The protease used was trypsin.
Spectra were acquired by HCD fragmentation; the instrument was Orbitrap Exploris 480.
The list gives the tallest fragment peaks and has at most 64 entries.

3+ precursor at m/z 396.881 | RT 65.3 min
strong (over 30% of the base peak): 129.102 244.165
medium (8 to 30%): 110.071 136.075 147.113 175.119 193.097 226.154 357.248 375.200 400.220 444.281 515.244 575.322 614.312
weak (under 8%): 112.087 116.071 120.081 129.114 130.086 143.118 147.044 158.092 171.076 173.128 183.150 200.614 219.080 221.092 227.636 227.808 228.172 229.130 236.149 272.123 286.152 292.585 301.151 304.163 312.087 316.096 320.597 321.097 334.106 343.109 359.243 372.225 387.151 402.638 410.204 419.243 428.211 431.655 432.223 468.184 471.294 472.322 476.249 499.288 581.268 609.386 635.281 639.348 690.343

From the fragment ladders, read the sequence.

The precursor ion (m/z 396.881, charge 3+) has a neutral mass of 1187.621 Da.

y fragments, read from the C-terminus, starting with one water and one proton (19.018):
y1 147.113: +128.095 = K
y2 244.165: +97.052 = P
y3 357.248: +113.083 = L/I
y4 444.281: +87.033 = S
y5 575.322: +131.041 = M
y6 690.343: +115.021 = D
Interval from the last y ion to the full peptide (MH+): 498.29 = residues not identified by this step

From a start of one proton (1.007), the b ions read from the N-terminal end:
b2 228.172: +227.165 = a gap, perhaps K + V
b4 400.220: +172.048 = a gap, perhaps D + G
b5 499.288: +99.068 = V
b6 614.312: +115.024 = D

What the steps support is [227.165][172.048]VDMSLPK; they leave the rest open. Mass does not tell L from I, so L stands for either.

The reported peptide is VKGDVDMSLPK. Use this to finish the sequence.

The gap of 227.165 is VK, calculated 227.163.
The gap of 172.048 is GD, calculated 172.048.
Whole peptide: calculated 1187.622 Da, measured 1187.621.

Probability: 0.99
Explained peaks: 129.10: y1-H2O | 130.09: y1-NH3 | 147.11: y1 | 200.61: b4(2+) | 226.15: y2-H2O | 228.17: b2 | 244.17: y2 | 272.12: internal-GDV | 301.15: internal-KGD | 316.10: internal-DMS-H2O | 334.11: internal-DMS | 357.25: y3 | 372.23: a4 | 387.15: internal-GDVD | 400.22: b4 | 444.28: y4 | 471.29: a5 | 499.29: b5 | 575.32: y5 | 614.31: b6 | 690.34: y6